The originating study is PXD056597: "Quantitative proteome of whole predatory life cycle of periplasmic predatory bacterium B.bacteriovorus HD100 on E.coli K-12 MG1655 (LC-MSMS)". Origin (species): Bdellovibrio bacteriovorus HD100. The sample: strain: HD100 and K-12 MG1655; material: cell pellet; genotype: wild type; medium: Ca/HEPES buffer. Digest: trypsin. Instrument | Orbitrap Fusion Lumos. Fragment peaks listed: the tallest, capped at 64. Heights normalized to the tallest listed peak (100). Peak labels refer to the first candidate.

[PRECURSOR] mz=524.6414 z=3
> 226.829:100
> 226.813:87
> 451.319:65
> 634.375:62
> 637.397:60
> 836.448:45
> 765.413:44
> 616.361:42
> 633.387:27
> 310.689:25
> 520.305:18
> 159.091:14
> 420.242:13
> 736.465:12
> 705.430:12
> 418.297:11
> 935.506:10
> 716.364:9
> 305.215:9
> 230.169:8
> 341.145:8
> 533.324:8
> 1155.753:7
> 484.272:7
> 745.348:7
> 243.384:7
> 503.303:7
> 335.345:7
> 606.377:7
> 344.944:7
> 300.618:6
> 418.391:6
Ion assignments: 451.319 [y1+], 637.397 [y2+], 736.465 [y3+], 520.305 [y6++], 420.242 [b1+], 533.324 [b2+], 634.375 [b3+], 765.413 [b4+], 836.448 [b5+], 935.506 [b6+], 310.689 [y2-NH3++], 616.361 [b3-H2O+], 606.377 [a3+], 159.091 [Imm-W], 305.215 [intact tag]
Proposed peptide: (tmtpro)-DLTMAVWK(tmtpro) (near certain, 99%)
Modifications: a TMTpro tag on the N-terminus and a TMTpro tag on K8
Cleavages seen: 7 of 7
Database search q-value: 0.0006
Species: Bdellovibrio bacteriovorus